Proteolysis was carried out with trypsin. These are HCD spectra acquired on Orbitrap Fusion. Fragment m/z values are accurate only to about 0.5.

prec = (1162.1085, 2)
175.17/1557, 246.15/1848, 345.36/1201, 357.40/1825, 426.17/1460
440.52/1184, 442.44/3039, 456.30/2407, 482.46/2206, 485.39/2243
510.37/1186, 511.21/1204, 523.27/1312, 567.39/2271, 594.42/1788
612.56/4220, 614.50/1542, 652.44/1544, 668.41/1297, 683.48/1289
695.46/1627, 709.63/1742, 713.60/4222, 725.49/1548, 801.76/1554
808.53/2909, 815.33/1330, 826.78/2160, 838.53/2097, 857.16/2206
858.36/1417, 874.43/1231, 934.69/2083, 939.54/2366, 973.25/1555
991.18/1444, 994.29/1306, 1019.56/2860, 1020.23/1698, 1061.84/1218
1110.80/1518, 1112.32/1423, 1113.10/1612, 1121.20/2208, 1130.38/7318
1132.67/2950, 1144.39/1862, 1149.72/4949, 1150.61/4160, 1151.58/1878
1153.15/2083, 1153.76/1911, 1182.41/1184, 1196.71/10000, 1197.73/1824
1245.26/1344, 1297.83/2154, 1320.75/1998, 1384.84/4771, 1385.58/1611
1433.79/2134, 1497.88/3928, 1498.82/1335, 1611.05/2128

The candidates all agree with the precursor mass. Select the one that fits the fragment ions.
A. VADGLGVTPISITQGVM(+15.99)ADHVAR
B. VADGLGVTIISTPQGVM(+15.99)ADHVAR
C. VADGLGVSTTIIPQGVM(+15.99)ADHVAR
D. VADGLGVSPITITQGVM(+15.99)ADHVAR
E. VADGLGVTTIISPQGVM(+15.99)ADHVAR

Option B, VADGLGVTIISTPQGVM(+15.99)ADHVAR. Matched b and y ion counts: 14 for A, 20 for B, 13 for C, 12 for D and 15 for E.

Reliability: 99%
Annotation: 1196.71 = y11 | 1384.84 = y13 | 713.60 = b8 | 612.56 = b7 | 1497.88 = y14 | 808.53 = b9-H2O | 456.30 = b5 | 939.54 = b10 | 485.39 = a6 | 482.46 = y4 | 826.78 = b9 | 1297.83 = y12 | 1611.05 = y15 | 934.69 = y18++ | 1153.15 = prec-H2O++ | 246.15 = y2 | 1197.73 = y11 M+1 | 594.42 = b7-H2O | 695.46 = b8-H2O | 175.17 = y1 | 991.18 = y19++ | 1498.82 = y14 M+1 | 815.33 = y7 | 668.41 = y6 | 345.36 = y3